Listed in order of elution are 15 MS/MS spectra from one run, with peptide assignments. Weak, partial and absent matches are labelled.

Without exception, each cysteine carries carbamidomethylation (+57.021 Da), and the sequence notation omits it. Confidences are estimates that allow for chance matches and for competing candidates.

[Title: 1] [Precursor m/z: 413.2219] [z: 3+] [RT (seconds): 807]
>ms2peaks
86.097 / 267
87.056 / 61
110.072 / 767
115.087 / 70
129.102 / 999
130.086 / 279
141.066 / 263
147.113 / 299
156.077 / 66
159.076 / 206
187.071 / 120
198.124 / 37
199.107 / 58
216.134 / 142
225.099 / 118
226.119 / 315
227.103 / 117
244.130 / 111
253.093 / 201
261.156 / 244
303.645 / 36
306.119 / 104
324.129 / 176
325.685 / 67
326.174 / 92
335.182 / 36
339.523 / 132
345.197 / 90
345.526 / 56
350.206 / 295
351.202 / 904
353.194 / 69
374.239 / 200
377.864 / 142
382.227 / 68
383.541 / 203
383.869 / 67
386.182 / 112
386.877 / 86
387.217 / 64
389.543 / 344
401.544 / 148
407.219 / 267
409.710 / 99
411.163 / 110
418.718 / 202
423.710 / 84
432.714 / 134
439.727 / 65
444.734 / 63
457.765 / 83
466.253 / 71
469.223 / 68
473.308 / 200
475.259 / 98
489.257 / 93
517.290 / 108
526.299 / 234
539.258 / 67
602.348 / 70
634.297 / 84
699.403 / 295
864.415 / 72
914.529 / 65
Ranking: none found
Neutral mass: 1236.644 Da

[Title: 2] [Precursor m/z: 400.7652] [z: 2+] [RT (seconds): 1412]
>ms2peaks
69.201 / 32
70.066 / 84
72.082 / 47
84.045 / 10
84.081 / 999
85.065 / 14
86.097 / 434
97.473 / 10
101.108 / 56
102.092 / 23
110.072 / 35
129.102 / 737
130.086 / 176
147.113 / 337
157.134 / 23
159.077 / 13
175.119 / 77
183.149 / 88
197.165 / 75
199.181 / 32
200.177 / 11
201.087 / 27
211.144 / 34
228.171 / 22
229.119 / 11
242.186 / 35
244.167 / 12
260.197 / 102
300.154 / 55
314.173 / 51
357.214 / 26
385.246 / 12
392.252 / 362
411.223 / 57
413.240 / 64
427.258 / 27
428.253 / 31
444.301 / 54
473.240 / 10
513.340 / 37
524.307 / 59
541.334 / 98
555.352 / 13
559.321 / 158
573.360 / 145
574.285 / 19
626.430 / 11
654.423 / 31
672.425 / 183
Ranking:
- KVEAIIK, probability 0.85
Elemental formula: C37H69N9O10; Intensity explained: 85%; Neutral mass: 799.516 Da
Fragment annotation: y1 147.113, y2 260.197, y5 573.360, y6 672.425, b2 228.171, b3 357.214, b4 428.253, b5 541.334, b6 654.423, y1-H2O 129.102, y1-NH3 130.086, y2-H2O 242.186, y5-H2O 555.352, b2-NH3 211.144, b4-NH3 411.223, b5-NH3 524.307, a1 101.108, a2 200.177, a5 513.340, parent-NH3 2+ 392.252, int(EA) 201.087, int(VE) 229.119, int(VEA) 300.154, int(EAI) 314.173, int(VEAI) 413.240, int(EAII) 427.258, immonium V 72.082, immonium E-H2O 84.045, immonium K-NH3 84.081, immonium L/I 86.097

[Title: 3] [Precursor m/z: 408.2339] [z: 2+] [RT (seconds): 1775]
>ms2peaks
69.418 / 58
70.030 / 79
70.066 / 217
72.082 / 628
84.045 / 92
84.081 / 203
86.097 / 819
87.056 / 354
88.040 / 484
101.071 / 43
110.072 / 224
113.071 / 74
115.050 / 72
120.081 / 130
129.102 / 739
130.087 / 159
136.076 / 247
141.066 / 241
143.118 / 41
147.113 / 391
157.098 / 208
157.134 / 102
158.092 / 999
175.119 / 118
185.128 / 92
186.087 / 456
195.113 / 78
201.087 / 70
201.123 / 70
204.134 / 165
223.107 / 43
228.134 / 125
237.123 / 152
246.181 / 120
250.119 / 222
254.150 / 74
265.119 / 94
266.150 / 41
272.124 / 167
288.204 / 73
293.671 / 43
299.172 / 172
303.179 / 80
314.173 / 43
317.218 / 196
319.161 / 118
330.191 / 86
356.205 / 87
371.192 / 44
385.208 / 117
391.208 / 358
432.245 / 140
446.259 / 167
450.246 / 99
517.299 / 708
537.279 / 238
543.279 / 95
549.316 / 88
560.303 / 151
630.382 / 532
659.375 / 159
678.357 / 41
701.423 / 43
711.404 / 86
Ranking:
- GVVQIDGK, probability 0.95
Elemental formula: C35H62N10O12; Intensity explained: 37%; Neutral mass: 814.453 Da
Fragment annotation: y1 147.113, y2 204.134, y3 319.161, y4 432.245, y5 560.303, y6 659.375, y6 2+ 330.191, b2 157.098, y1-NH3 130.087, y5-NH3 543.279, a2 129.102, immonium V 72.082, immonium Q-NH3 84.045, immonium K-NH3 84.081, immonium L/I 86.097, immonium D 88.040, immonium Q 101.071

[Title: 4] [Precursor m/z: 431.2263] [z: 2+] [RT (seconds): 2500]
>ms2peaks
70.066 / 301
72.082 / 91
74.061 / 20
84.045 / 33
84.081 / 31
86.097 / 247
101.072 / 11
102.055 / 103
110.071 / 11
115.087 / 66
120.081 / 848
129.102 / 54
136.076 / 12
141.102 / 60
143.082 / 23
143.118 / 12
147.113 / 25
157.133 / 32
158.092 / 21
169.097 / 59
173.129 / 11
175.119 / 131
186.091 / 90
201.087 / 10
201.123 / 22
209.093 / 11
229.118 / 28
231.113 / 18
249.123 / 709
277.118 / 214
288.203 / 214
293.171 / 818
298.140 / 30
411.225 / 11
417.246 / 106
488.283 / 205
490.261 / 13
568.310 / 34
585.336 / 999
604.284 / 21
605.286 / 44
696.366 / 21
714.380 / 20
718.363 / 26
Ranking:
- FEPAELR, probability 0.98
Elemental formula: C39H60N10O12; Intensity explained: 89%; Neutral mass: 860.438 Da
Fragment annotation: y1 175.119, y2 288.203, y3 417.246, y4 488.283, y5 585.336, y5 2+ 293.171, y6 714.380, b2 277.118, y1-NH3 158.092, y5-NH3 568.310, y6-H2O 696.366, a2 249.123, int(PA-CO) 141.102, int(PA) 169.097, int(AE) 201.087, int(EPA) 298.140, int(PAEL) 411.225, immonium P 70.066, immonium E-H2O 84.045, immonium L/I 86.097, immonium E 102.055, immonium F 120.081

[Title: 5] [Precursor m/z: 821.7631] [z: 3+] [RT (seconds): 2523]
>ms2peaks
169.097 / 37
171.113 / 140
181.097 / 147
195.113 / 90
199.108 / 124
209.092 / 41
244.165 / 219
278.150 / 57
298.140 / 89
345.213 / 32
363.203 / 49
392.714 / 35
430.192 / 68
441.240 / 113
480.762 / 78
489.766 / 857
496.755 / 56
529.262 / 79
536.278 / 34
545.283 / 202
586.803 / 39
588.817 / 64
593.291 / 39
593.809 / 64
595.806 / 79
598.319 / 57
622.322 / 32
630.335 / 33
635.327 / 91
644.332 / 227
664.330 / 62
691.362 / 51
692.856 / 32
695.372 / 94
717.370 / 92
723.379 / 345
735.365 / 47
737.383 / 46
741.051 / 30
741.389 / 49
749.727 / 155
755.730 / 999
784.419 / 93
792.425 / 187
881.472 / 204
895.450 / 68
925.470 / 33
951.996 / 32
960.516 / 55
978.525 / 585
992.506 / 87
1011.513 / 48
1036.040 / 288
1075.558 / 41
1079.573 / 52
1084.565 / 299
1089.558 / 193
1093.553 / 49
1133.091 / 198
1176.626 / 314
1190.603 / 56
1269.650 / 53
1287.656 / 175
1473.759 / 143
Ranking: no peptide assigned
Neutral mass: 2462.267 Da

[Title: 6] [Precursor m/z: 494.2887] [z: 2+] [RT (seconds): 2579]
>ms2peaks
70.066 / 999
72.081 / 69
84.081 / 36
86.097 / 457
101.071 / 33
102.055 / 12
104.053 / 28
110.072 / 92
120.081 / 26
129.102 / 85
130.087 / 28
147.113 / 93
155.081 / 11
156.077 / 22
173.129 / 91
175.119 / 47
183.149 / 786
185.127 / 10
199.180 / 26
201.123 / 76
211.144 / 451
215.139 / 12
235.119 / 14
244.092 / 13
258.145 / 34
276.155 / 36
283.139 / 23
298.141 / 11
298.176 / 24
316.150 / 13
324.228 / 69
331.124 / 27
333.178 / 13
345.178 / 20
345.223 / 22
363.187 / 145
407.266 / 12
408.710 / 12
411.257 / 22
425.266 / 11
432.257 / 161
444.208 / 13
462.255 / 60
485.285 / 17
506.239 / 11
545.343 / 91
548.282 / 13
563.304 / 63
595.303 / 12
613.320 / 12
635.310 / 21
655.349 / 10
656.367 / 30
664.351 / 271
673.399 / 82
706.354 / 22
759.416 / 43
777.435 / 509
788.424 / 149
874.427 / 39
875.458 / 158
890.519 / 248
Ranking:
- KWGALSVAR, probability 0.70
Neutral mass: 986.563 Da
Fragment annotation: y1 175.119, y3 345.223, y4 432.257, y5 545.343, y7 673.399, y7-NH3 656.367, parent-H2O 2+ 485.285, immonium V 72.081, immonium K-NH3 84.081, immonium L/I 86.097
Probable co-eluting peptide: LSDQISGLR [z=2] - b2 201.123, b3 316.150, b4 444.208, y7 788.424, y8 875.458

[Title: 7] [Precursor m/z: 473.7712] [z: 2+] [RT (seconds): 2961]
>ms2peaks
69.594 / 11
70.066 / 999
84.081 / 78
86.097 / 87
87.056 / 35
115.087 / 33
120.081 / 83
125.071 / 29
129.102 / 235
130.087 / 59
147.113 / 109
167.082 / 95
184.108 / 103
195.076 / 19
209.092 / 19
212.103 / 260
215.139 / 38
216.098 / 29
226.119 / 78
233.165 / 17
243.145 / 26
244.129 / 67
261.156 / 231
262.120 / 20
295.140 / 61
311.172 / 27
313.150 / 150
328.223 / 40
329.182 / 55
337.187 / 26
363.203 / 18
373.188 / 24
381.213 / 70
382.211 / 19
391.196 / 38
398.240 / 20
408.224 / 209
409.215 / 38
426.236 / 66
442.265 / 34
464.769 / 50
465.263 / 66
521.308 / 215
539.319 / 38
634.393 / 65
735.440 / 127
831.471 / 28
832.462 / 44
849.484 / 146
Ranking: none found
Neutral mass: 945.528 Da

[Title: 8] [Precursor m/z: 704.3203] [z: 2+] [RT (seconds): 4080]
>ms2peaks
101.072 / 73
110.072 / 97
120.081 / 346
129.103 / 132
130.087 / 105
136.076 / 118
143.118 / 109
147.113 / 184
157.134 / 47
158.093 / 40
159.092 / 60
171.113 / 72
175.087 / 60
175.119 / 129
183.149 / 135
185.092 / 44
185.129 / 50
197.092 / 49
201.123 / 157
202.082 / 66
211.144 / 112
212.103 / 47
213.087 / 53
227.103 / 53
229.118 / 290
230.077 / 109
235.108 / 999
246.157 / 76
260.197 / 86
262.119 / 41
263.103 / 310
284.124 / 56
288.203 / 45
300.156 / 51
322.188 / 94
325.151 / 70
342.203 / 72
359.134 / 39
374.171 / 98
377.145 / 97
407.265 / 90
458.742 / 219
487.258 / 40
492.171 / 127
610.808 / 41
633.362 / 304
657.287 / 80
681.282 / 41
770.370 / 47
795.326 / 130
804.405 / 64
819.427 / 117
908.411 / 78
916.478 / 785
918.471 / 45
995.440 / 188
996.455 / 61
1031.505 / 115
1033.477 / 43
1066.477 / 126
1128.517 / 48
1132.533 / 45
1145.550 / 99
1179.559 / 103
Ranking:
- DFNDPDAPEFIK, probability 0.90
Elemental formula: C64H90N14O22; Intensity explained: 61%; Neutral mass: 1406.626 Da
Fragment annotation: y1 147.113, y2 260.197, y3 407.265, y5 633.362, y7 819.427, y8 916.478, y8 2+ 458.742, y9 1031.505, y10 1145.550, b2 263.103, b3 377.145, b4 492.171, y1-H2O 129.103, y1-NH3 130.087, y10-NH3 1128.517, b3-H2O 359.134, a2 235.108, int(DP-CO) 185.092, int(ND-CO) 202.082, int(DP) 213.087, int(PE) 227.103, int(ND) 230.077, int(FN) 262.119, int(PDA) 284.124, int(PEF) 374.171, int(PEFI) 487.258, int(PDAPEF) 657.287, immonium F 120.081
Probable co-eluting peptide: VELASLNEDDFR [z=2] - y1 175.119, b2 229.118, y2 322.188, b3 342.203, y5 681.282, y6 795.326, y7 908.411, y8 995.440, y9 1066.477, y10 1179.559

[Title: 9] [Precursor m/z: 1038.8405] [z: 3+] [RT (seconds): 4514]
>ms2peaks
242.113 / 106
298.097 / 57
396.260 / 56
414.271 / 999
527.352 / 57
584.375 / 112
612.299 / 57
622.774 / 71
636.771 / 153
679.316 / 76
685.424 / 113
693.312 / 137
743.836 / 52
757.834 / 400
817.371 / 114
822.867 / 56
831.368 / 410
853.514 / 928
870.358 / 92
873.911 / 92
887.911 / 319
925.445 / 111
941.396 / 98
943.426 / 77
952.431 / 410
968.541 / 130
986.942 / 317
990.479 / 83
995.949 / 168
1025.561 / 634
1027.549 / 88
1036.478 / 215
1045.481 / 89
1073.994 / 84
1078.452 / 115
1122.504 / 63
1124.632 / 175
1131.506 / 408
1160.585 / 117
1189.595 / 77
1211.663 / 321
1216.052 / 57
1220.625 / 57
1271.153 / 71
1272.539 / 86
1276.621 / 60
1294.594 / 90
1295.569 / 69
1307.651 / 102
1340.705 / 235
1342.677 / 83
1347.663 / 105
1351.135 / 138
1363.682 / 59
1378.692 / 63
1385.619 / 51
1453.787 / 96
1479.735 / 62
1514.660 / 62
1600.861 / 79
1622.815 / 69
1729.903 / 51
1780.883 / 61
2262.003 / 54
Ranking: unidentified
Neutral mass: 3113.500 Da
Part of the spectrum fits: AGVPDSATAFGINQVCGSGLR [z=2] - y9 990.479, y11 1160.585, y12 1307.651, y13 1378.692, y14 1479.735

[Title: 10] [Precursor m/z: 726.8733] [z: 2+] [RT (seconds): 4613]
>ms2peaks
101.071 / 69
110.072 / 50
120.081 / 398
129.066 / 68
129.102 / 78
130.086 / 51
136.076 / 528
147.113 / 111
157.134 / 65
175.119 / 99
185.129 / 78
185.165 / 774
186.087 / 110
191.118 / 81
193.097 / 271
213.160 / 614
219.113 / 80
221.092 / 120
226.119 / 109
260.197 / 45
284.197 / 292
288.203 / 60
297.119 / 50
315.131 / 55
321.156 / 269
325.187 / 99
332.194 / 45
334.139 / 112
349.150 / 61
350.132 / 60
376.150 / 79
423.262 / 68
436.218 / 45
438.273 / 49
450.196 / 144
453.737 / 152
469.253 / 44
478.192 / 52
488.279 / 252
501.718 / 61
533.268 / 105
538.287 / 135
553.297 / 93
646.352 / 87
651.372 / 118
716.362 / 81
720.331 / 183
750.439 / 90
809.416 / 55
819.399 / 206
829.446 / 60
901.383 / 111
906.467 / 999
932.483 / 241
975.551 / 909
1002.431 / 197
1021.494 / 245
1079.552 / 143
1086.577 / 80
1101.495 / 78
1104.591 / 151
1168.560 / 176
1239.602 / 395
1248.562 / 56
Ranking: no peptide assigned
Neutral mass: 1451.732 Da

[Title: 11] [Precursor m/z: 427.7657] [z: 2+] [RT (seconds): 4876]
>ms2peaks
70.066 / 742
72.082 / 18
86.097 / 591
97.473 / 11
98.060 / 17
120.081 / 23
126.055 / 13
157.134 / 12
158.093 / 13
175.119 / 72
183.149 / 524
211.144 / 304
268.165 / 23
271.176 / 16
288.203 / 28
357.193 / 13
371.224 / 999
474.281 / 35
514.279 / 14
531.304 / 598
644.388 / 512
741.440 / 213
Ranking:
- IPLLGWR, probability 0.35
- LPLLGWR, probability 0.35
Neutral mass: 853.517 Da
Fragment annotation, taking the likeliest candidate: y1 175.119, y4 531.304, y5 644.388, y6 741.440, y6 2+ 371.224, b2 211.144, y1-NH3 158.093, y4-NH3 514.279, a2 183.149, int(LGW) 357.193, immonium P 70.066, immonium L/I 86.097

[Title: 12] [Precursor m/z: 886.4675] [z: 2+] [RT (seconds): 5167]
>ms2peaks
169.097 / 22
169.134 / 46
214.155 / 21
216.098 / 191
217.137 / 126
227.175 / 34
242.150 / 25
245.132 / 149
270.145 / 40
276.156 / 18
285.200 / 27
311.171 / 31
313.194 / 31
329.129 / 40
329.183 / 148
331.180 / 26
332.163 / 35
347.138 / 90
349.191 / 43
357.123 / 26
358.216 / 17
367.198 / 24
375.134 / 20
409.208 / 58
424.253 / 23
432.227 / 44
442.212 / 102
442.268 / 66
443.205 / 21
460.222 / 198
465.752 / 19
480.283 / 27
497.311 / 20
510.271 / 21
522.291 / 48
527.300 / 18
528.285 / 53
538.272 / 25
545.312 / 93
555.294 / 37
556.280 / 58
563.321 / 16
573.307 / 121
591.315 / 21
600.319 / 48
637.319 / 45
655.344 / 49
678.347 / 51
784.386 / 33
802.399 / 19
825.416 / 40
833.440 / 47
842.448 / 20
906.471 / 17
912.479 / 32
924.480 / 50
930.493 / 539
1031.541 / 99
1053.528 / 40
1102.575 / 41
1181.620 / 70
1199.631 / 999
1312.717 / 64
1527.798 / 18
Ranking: not identified
Neutral mass: 1770.920 Da

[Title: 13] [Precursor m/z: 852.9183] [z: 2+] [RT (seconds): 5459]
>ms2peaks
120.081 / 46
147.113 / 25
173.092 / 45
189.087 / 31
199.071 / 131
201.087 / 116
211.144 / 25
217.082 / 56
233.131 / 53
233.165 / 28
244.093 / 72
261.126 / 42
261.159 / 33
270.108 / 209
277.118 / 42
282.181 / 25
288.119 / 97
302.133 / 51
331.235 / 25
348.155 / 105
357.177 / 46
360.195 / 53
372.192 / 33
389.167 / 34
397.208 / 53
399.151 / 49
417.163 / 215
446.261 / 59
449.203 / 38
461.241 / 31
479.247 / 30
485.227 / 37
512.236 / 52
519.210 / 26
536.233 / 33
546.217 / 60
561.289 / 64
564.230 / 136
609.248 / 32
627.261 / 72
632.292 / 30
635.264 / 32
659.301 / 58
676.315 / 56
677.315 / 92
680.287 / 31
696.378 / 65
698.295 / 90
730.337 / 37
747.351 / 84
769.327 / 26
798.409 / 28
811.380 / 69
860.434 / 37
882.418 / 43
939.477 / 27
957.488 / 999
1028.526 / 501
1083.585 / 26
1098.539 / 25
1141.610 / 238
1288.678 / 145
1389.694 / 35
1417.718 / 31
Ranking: no reliable match
Neutral mass: 1703.822 Da

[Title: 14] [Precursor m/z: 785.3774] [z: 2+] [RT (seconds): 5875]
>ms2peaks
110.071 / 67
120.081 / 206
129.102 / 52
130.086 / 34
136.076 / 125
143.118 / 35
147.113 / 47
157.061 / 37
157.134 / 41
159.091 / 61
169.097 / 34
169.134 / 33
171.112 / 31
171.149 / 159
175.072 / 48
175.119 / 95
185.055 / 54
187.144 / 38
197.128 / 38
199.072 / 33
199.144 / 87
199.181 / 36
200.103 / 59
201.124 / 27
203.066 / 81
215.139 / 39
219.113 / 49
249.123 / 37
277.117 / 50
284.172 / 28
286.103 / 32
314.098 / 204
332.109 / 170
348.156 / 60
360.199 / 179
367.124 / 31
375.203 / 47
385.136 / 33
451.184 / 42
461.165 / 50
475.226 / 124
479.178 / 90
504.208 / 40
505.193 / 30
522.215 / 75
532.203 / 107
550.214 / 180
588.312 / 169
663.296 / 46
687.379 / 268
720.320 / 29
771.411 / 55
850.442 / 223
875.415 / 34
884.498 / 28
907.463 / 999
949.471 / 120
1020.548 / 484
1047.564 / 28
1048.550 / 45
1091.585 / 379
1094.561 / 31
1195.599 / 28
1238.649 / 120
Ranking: not identified
Neutral mass: 1568.740 Da

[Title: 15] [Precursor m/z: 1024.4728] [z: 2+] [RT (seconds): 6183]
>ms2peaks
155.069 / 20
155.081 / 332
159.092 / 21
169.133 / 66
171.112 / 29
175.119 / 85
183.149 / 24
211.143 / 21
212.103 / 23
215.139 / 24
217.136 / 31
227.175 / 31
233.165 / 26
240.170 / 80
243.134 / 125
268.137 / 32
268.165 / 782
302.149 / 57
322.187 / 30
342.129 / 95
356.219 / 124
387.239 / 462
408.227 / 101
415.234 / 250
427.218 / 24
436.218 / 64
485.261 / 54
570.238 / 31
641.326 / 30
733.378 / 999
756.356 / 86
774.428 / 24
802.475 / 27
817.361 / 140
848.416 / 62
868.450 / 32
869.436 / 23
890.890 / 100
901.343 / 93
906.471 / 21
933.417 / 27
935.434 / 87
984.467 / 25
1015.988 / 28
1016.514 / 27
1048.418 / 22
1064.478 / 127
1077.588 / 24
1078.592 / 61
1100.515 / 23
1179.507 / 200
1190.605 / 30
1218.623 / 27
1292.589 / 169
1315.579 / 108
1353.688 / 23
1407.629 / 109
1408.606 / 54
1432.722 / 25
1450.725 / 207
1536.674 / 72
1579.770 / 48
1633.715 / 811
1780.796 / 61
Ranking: none found
Neutral mass: 2046.931 Da

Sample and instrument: Species sampled: Methylocystis hydrogenophila. The sample: strain: SC2; material: cells. Proteolysis: trypsin. The mass spectrometer was Q Exactive.